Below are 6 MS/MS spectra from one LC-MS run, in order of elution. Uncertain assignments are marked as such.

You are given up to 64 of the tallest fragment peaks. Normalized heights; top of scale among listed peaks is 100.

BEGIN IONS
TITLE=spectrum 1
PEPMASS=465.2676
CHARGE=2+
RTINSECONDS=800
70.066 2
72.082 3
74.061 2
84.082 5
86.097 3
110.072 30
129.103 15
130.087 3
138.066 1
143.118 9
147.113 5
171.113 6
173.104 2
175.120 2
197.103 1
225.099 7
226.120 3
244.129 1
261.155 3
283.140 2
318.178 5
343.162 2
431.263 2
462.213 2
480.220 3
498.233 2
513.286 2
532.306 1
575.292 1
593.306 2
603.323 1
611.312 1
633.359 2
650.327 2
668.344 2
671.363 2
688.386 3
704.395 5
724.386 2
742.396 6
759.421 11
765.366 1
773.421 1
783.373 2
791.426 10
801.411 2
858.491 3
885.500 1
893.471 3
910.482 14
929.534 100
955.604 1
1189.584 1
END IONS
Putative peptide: AVAGTGARAR
Confidence: very likely
Error: +0.4 ppm
Bond coverage: 4 of 9
Taxon: Homo sapiens
Peak labels: y1 at 175.12; y7 at 688.39; y8 at 759.42; y9 at 858.49; b2 at 171.11; y5-NH3 at 513.29; y7-NH3 at 671.36; y8-NH3 at 742.40; a2 at 143.12; precursor at 929.53; imm(V) at 72.08; imm(T) at 74.06
Further peaks fit a co-eluting peptide: HSATTIGNK, charge 2, m/z 464.75; its peaks: y1 at 147.11; b2 at 225.10; y2 at 261.16; y3 at 318.18; y4 at 431.26; b5 at 498.23; y5 at 532.31; b6 at 611.31; y6 at 633.36; y7 at 704.40; y8 at 791.43

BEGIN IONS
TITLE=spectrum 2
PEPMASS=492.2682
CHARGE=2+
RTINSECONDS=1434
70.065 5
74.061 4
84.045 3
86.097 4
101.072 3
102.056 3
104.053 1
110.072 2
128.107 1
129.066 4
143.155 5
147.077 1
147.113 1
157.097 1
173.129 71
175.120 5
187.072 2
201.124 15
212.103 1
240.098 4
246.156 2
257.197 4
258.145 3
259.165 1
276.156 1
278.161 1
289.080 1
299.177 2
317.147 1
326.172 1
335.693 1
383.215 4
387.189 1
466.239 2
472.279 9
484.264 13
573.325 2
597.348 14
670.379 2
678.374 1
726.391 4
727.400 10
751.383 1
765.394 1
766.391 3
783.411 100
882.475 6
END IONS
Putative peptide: TVGEITHAR
Confidence: near certain
Error: +2.3 ppm
Bond coverage: 8 of 8
Taxon: Homo sapiens
Peak labels: y1 at 175.12; y2 at 246.16; y3 at 383.22; y4 at 484.26; y5 at 597.35; y5++ at 299.18; y6 at 726.39; y7 at 783.41; y8 at 882.48; b2 at 201.12; b3 at 258.15; b4 at 387.19; y7-H2O at 765.39; y7-NH3 at 766.39; a1 at 74.06; a2 at 173.13; VG internal at 157.10; GE internal at 187.07; imm(E-H2O) at 84.05; imm(L/I) at 86.10; imm(E) at 102.06; imm(H) at 110.07

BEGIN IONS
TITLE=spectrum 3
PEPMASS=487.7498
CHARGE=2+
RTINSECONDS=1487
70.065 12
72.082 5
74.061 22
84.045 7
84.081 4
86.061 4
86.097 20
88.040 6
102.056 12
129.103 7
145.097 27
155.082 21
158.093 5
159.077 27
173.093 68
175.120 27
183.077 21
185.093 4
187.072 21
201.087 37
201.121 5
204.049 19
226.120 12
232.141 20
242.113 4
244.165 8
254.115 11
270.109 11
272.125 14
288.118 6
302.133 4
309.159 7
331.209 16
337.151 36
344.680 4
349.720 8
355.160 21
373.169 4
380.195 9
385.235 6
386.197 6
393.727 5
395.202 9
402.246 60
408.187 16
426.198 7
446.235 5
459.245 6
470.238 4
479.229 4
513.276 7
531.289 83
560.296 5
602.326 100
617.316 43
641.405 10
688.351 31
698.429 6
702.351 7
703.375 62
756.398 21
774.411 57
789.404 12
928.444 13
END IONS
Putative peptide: EAATAEAVGR
Confidence: near certain
Error: +2.2 ppm
Bond coverage: 8 of 9
Taxon: Homo sapiens
Peak labels: y1 at 175.12; y2 at 232.14; y3 at 331.21; y4 at 402.25; y5 at 531.29; y6 at 602.33; y7 at 703.38; y8 at 774.41; b2 at 201.09; b3 at 272.13; b4 at 373.17; y1-NH3 at 158.09; y5-H2O at 513.28; y8-H2O at 756.40; b2-H2O at 183.08; b3-H2O at 254.12; b4-H2O at 355.16; b5-H2O at 426.20; a1 at 102.06; a2 at 173.09; TAE internal at 302.13; imm(V) at 72.08; imm(T) at 74.06; imm(E-H2O) at 84.05

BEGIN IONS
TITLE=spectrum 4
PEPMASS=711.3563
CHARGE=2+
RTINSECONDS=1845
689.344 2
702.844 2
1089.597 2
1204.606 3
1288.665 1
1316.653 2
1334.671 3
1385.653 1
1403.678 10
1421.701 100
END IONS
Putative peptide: unknown

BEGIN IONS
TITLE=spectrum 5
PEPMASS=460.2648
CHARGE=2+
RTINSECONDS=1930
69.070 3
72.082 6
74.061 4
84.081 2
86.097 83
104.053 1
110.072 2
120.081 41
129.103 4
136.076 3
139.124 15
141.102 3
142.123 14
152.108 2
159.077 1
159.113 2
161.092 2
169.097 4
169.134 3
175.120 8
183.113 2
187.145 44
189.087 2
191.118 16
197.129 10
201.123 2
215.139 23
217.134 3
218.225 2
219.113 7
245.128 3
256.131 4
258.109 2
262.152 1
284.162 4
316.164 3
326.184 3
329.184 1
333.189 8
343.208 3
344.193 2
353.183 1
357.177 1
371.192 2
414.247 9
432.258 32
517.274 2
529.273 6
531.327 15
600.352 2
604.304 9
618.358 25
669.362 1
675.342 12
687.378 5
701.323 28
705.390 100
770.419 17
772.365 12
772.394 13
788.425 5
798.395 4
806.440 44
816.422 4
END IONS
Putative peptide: ITSSVVASR
Confidence: near certain
Error: +1.7 ppm
Bond coverage: 8 of 8
Taxon: Homo sapiens
Peak labels: y1 at 175.12; y2 at 262.15; y3 at 333.19; y4 at 432.26; y5 at 531.33; y6 at 618.36; y7 at 705.39; y8 at 806.44; b2 at 215.14; y2-NH3 at 245.13; y3-NH3 at 316.16; y4-H2O at 414.25; y6-H2O at 600.35; y7-H2O at 687.38; y7-H2O++ at 344.19; y8-H2O at 788.43; b2-H2O at 197.13; b3-H2O at 284.16; b4-H2O at 371.19; a2 at 187.15; AS internal at 159.08; TS-CO internal at 161.09; TS internal at 189.09; imm(V) at 72.08; imm(T) at 74.06; imm(L/I) at 86.10

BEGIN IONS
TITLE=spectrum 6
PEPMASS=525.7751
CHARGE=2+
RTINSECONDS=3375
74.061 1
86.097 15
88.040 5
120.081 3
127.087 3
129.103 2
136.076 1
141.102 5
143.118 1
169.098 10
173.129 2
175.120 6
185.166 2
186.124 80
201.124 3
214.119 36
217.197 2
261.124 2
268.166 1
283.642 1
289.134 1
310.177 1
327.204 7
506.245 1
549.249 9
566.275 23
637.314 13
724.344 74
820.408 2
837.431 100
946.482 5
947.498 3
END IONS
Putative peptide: NVISAPYMR
Confidence: near certain
Error: +2.7 ppm
Bond coverage: 5 of 8
Taxon: Homo sapiens
Peak labels: y1 at 175.12; y4 at 566.28; y4++ at 283.64; y5 at 637.31; y6 at 724.34; y7 at 837.43; b2 at 214.12; b3 at 327.20; y2-NH3 at 289.13; y4-NH3 at 549.25; y7-NH3 at 820.41; b3-NH3 at 310.18; a2 at 186.12; AP-CO internal at 141.10; AP internal at 169.10; IS-CO internal at 173.13; IS internal at 201.12; PY internal at 261.12; imm(L/I) at 86.10; imm(Y) at 136.08

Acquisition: Sampled organism(s): Homo sapiens. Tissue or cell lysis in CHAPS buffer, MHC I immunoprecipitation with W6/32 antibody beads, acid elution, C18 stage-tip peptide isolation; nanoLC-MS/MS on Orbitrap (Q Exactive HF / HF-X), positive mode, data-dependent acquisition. Sample details: extract: MHC class I immunoprecipitated peptides. The spectra come from peptides that were not subjected to protease digestion.